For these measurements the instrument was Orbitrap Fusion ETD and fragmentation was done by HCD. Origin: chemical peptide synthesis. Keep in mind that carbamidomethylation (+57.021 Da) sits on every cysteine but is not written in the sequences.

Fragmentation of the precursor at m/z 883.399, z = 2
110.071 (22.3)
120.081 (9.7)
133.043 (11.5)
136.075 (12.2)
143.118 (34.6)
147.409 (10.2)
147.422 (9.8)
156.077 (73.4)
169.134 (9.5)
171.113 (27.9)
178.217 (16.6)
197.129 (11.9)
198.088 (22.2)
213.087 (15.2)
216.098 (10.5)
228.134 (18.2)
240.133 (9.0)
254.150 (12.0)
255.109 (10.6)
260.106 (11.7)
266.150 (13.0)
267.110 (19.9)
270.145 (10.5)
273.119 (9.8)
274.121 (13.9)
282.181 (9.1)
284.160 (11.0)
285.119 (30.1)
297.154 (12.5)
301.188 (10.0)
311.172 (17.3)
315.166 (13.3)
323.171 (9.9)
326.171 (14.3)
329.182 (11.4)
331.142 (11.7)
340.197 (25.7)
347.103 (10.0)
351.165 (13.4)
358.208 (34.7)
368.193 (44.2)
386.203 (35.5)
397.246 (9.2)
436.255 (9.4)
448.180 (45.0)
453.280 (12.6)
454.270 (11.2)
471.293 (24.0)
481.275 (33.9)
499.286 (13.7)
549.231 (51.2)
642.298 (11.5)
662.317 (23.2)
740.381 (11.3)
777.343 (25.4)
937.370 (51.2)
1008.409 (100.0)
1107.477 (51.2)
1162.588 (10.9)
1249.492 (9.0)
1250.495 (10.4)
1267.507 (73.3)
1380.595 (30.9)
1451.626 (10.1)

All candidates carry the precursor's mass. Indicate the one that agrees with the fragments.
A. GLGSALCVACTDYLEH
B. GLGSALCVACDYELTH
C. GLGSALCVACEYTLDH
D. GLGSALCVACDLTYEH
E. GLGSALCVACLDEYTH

GLGSALCVACDLTYEH (D). Counting the matched b and y ions gives 14 for A, 14 for B, 13 for C, 17 for D and 14 for E.

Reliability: 99%
Annotated peaks: 156.077 = y1, 285.119 = y2, 448.180 = y3, 549.231 = y4, 662.317 = y5, 777.343 = y6, 937.370 = y7, 1008.409 = y8, 1107.477 = y9, 1267.507 = y10, 1380.595 = y11, 1451.626 = y12, 171.113 = b2, 228.134 = b3, 315.166 = b4, 386.203 = b5, 499.286 = b6, 267.110 = y2-H2O, 1249.492 = y10-H2O, 297.154 = b4-H2O, 368.193 = b5-H2O, 481.275 = b6-H2O, 740.381 = b8-H2O, 143.118 = a2, 358.208 = a5, 471.293 = a6, 198.088 = int(GSA-H2O), 216.098 = int(GSA), 260.106 = int(CV), 274.121 = int(LC), 329.182 = int(LGSA), 331.142 = int(CVA), 347.103 = int(ACD), 110.071 = immonium H, 133.043 = immonium C(cam), 136.075 = immonium Y, 1250.495 = y10-H2O isotope